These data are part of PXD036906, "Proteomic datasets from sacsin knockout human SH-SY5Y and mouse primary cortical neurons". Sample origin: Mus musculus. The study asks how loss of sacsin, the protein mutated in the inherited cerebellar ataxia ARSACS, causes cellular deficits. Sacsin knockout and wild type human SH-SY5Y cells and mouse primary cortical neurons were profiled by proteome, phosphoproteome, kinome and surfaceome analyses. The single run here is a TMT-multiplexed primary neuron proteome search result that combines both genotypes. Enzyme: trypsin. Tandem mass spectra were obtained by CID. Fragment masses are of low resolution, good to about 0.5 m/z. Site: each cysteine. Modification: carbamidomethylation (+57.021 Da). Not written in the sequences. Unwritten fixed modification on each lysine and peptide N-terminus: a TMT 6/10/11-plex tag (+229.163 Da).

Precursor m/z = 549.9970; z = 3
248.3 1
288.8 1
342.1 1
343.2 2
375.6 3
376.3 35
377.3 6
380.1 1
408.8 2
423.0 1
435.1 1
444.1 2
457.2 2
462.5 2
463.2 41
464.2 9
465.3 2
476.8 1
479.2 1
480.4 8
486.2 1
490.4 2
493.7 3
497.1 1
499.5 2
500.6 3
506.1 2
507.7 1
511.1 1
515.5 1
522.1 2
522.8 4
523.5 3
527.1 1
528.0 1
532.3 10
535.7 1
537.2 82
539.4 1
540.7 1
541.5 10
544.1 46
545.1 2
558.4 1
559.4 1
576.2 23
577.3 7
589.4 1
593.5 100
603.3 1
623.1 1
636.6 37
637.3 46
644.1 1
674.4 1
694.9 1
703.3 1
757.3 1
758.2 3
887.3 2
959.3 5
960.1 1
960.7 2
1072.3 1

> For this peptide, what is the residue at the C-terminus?
K, that is, lysine.

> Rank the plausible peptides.
IMELQDILSK
Probability correct: 0.99

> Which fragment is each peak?
y1 = 376.3; y1 M+1 = 377.3; y2 = 463.2; y2 M+1 = 464.2; b6^2 = 480.4; y7^2 = 523.5; b7^2 = 537.2; prec-18^3 = 544.1; y3 = 576.2; y3 M+1 = 577.3; b8^2 = 593.5; b9^2 = 637.3; b6 = 959.3; b6 M+1 = 960.1

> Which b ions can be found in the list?
b6, b7, b8 and b9.